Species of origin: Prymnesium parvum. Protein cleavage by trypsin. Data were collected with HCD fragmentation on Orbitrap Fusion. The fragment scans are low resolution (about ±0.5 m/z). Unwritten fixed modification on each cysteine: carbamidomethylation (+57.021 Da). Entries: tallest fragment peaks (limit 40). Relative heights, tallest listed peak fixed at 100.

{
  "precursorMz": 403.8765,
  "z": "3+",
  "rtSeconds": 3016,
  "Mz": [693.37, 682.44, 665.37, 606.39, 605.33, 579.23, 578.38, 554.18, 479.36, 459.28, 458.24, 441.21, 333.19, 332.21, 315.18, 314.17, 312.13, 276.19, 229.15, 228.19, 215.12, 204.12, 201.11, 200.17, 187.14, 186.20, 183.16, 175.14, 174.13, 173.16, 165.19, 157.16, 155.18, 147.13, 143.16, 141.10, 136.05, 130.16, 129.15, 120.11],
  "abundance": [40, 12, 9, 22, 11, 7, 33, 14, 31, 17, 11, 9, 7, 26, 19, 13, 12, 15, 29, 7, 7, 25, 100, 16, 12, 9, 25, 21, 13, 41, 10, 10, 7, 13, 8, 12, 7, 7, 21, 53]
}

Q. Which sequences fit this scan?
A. DLEAVQLEHR
Confidence in the match: firm
Not ruled out: -

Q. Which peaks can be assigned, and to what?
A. 175.14: y1, 201.11: a2, 215.12: b4^2, 228.19: y5^3, 229.15: b2, 312.13: y2, 441.21: y3, 554.18: y4, 682.44: y5

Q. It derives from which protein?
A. PH domain-containing protein (AB1Y20_002775, A0AB34JCS0), residues 165 to 174.

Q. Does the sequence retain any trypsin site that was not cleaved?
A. The peptide contains none.

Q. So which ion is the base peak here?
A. m/z 201.11 is due to a2, that is, the first 2 residues (DL), charge 1+, minus CO.

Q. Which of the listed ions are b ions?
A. b2 and b4.